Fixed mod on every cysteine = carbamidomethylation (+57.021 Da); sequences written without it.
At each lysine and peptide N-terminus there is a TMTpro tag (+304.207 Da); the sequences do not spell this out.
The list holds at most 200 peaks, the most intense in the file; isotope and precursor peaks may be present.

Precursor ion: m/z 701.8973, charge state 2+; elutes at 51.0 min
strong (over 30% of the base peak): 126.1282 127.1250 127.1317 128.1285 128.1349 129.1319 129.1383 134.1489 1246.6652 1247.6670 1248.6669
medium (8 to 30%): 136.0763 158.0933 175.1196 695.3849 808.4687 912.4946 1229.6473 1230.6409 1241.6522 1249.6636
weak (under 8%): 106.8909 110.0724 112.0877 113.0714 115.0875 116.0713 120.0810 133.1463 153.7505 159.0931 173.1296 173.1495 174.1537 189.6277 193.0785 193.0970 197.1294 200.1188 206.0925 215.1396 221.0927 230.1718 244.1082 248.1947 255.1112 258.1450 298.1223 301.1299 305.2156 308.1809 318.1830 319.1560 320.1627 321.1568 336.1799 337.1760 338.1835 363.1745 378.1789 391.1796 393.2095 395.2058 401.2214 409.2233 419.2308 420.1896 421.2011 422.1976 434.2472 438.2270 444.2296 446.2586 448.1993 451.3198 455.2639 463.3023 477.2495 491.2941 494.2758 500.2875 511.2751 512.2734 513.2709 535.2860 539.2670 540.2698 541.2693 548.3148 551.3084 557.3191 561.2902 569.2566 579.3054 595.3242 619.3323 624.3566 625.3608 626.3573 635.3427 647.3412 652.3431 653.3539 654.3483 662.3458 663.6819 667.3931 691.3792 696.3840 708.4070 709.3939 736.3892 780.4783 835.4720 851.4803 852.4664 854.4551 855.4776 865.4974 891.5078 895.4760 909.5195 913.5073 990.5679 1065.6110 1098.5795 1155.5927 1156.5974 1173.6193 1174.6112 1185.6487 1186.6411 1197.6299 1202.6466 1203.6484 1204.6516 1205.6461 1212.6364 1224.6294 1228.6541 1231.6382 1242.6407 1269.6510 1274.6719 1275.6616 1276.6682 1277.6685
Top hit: WGFITVGYR
Confidence in the match: high
Also possible: none found
Backbone bonds with an ion: 8 of 8 | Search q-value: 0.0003 | Protein's organism: Mus musculus | Observed mass: 1401.780 Da
Fragment ions:
128.1285	reporter ion
134.1489	reporter ion
128.1349	reporter ion
127.1250	reporter ion
126.1282	reporter ion
129.1383	reporter ion
127.1317	reporter ion
129.1319	reporter ion
175.1196	y1+
695.3849	b3+
912.4946	y8+
136.0763	immonium Y
808.4687	b4+
158.0933	y1-NH3+
548.3148	b2+
909.5195	b5+
305.2156	intact tag
494.2758	y4+
378.1789	y3-NH3+
120.0810	immonium F
667.3931	a3+
395.2058	y3+
463.3023	a1+
491.2941	b1+
1228.6541	b8+
891.5078	b5-H2O+
595.3242	y5+
321.1568	y2-NH3+
159.0931	immonium W
133.1463	reporter ion
708.4070	y6+
855.4776	y7+
477.2495	y4-NH3+
419.2308	y7-H2O++
338.1835	y2+
318.1830	int GFI
780.4783	a4+
112.0877	immonium R-NH3
1065.6110	b7+
990.5679	b6-H2O+
258.1450	int TVG
691.3792	y6-NH3+
696.3840	b3+ 13C
895.4760	y8-NH3+
320.1627	int VGY

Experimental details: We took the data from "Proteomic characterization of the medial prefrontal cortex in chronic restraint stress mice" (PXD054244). The biological source of the sample is Mus musculus. Sample conditions: material: medial prefrontal cortex. Digested with trypsin. Run on Orbitrap Fusion Lumos.